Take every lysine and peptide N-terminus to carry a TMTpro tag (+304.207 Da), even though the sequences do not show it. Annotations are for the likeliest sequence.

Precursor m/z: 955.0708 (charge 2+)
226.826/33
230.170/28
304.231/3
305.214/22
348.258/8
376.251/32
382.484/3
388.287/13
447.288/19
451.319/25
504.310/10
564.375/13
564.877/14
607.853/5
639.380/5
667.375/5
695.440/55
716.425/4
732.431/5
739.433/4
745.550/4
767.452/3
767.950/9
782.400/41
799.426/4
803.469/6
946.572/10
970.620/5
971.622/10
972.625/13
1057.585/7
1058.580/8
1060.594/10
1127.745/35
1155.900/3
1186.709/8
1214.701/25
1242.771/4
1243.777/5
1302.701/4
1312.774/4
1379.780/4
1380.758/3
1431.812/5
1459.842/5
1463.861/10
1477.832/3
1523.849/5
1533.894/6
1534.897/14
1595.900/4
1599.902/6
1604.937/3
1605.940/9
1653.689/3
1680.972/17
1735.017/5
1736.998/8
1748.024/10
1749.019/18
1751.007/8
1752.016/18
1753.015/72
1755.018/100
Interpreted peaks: 305.214 [whole tag], 348.258 [a1], 376.251 [b1], 447.288 [b2], 451.319 [y1], 504.310 [b3], 564.375 [y4^2], 564.877 [y4^2 isotope], 607.853 [b6^2], 639.380 [a4], 667.375 [b4], 695.440 [y3], 767.452 [y8^2], 782.400 [b5], 1127.745 [y4], 1186.709 [a6], 1214.701 [b6], 1242.771 [y5], 1243.777 [y5 isotope], 1533.894 [y8]
Best candidate: AAGYDKPFK
Conf.: very strong
Modified residues: only the fixed ones; Formula: C71[13C]21H144N14[15N]6O22; Precursor error: -1.1 ppm; Matched intensity: 39%; Bonds covered: 7 of 8; Precursor neutral mass: 1908.127 Da; Residues whose order the peaks leave open: P7-F8

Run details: Digest: trypsin. Run on Orbitrap Fusion Lumos.